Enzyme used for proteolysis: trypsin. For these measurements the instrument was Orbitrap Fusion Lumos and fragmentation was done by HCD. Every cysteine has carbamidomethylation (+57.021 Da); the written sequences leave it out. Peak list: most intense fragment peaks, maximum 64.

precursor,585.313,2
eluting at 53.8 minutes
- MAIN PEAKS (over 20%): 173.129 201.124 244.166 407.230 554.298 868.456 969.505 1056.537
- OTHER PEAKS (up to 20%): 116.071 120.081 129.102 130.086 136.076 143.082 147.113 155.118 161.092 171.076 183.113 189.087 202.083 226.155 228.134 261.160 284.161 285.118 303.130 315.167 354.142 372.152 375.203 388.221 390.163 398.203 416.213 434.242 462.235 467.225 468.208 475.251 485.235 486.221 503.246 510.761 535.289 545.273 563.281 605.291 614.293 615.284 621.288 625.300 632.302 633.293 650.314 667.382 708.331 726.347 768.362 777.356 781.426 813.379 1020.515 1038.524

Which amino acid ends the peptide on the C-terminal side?
K (lysine).

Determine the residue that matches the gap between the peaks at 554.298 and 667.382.
The two peaks differ by 113.084; this matches leucine or isoleucine (L/I), residue mass 113.084.

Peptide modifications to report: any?
The answer is no.

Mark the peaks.
244.166 y2, 1056.537 y9, 407.230 y3, 173.129 a2, 201.124 b2, 969.505 y8, 868.456 y7, 554.298 y4, 315.167 SNL internal, 503.246 b5, 147.113 y1, 183.113 b2-H2O, 781.426 y6, 416.213 TSNL internal, 161.092 ST-CO internal, 226.155 y2-H2O, 375.203 NLF internal, 667.382 y5, 462.235 SNLF internal, 303.130 TSN internal, 284.161 b3-H2O, 189.087 ST internal, 202.083 SN internal, 171.076 ST-H2O internal, 120.081 imm(F), 390.163 STSN internal, 485.235 b5-H2O, 129.102 y1-H2O, 486.221 b5-NH3, 136.076 imm(Y), 228.134 NL internal, 475.251 a5, 1038.524 y9-H2O, 261.160 LF internal, 285.118 TSN-H2O internal, 130.086 y1-NH3

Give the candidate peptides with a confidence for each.
- ISTSNLFYPK (very high, 99%)